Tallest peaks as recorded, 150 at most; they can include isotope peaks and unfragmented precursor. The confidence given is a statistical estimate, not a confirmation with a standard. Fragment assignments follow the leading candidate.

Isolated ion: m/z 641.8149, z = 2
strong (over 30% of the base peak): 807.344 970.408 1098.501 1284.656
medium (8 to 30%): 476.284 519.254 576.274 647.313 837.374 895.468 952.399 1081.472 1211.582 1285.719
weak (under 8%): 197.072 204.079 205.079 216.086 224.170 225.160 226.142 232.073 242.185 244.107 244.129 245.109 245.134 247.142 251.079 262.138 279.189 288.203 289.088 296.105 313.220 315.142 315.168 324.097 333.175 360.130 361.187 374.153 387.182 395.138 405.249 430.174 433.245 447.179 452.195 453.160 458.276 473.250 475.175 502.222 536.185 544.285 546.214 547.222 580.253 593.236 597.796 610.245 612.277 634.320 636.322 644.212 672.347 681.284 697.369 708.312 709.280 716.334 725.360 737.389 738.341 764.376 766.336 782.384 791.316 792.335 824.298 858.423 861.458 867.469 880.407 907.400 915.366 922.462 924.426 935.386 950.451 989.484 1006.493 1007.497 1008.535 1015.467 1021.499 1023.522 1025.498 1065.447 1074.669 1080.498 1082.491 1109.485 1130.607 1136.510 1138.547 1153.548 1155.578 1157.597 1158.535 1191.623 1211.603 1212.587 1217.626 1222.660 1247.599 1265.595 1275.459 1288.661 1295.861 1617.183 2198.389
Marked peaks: y2 +DK at 262.138 | y3 +A at 333.175 | y4 +W at 519.254 | y5 +G at 576.274 | y6 +A at 647.313 | y7 +C[Carbamidomethyl] at 807.344 | y8 +Y at 970.408 | y9 +K at 1098.501 | y10 +L at 1211.582 | b3 +ALK at 313.220 | b4 +Y at 476.284 | b5 +C[Carbamidomethyl] at 636.322 | b7 +AG at 764.376 | b8 +W at 950.451 | b9 +A at 1021.499 | b10 +D at 1136.510 | y2-H2O at 244.129 | y3-H2O at 315.168 | y4-NH3 at 502.222 | y8-H2O at 952.399 | y9-H2O at 1080.498 | y9-NH3 at 1081.472 | b4-H2O at 458.276 | a8 at 922.462 | C[Carbamidomethyl]A-CO internal at 204.079 | C[Carbamidomethyl]A internal at 232.073 | LK internal at 242.185 | GW internal at 244.107 | YC[Carbamidomethyl]-CO internal at 296.105 | AGW internal at 315.142 | YC[Carbamidomethyl] internal at 324.097 | YC[Carbamidomethyl]A internal at 395.138 | LKY internal at 405.249 | GWAD internal at 430.174 | KYC[Carbamidomethyl] internal at 452.195 | C[Carbamidomethyl]AGW internal at 475.175 | y2-H2O 13C at 245.134 | y10 13C at 1212.587
Likeliest peptide: ALKYC[Carbamidomethyl]AGWADK, very high
Formula: C58H87N15O16S
Theoretical neutral mass: 1281.6176 Da
Mass error: -1.8 ppm
Backbone bonds with an ion: 10 of 10
Protein's organism: Mus musculus
Measured neutral mass: 1281.615 Da
Residues the ladder does not order: none

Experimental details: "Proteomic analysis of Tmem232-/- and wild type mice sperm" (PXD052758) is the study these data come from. Species sampled: Mus musculus. Sample details: material: sperm from caudal epididymis; time: 8 weeks old; multiplexed genotypes: Tmem232 knockout and wild type. Proteins were proteolysed with trypsin. MS instrument: timsTOF Pro. Fragment m/z values are singly charged equivalents where a charge could be assigned, and as recorded otherwise.